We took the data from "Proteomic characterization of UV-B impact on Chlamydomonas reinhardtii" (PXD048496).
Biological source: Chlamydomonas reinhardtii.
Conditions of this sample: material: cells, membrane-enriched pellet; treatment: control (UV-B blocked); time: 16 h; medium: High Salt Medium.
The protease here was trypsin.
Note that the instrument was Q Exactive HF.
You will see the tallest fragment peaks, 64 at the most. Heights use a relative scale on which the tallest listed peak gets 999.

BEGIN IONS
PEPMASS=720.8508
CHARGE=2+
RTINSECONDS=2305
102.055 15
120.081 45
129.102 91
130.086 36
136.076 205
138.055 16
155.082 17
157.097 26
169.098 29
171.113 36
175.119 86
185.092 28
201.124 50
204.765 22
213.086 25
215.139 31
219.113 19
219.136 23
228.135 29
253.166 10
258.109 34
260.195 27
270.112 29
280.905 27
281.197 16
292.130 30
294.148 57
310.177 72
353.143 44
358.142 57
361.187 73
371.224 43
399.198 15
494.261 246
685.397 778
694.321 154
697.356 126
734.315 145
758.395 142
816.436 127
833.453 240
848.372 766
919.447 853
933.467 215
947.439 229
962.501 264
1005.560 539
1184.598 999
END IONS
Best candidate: no peptide assigned
Precursor neutral mass: 1439.687 Da